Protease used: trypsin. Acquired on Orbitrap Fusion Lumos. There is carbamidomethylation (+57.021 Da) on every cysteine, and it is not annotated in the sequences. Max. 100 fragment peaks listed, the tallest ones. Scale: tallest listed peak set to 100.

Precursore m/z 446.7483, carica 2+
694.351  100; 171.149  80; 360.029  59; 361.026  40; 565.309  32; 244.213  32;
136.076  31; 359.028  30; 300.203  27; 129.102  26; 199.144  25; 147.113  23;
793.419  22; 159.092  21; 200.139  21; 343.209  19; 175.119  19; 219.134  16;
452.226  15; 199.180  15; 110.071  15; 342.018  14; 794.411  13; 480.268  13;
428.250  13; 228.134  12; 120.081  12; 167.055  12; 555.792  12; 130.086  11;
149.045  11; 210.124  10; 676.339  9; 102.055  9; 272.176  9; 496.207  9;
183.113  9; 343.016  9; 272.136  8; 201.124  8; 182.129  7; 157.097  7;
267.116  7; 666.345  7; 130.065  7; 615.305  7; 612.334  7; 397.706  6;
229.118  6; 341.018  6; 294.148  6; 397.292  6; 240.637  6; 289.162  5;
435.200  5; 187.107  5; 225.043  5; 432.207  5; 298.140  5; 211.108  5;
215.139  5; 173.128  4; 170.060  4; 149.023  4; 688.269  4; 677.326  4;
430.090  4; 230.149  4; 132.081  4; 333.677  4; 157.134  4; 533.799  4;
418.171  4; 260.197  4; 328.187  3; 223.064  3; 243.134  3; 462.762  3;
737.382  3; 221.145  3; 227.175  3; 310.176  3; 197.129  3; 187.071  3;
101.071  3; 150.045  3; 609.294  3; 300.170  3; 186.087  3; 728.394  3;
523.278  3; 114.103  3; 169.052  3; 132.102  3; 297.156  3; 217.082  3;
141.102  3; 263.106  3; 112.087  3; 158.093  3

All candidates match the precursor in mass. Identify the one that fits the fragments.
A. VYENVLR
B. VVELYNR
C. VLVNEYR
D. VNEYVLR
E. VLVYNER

B fits best. Matched fragment ions of the b and y series: 2 for A, 8 for B, 2 for C, 2 for D and 2 for E.

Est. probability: 99%
Fragment matches: 175.12 is y1 +R; 289.16 is y2 +N; 452.23 is y3 +Y; 565.31 is y4 +L; 694.35 is y5 +E; 793.42 is y6 +V; 199.14 is b2 +VV; 328.19 is b3 +E; 158.09 is y1-NH3; 272.14 is y2-NH3; 435.20 is y3-NH3; 676.34 is y5-H2O; 677.33 is y5-NH3; 310.18 is b3-H2O; 171.15 is a2; 102.06 is Imm-E; 112.09 is Imm-R-NH3; 136.08 is Imm-Y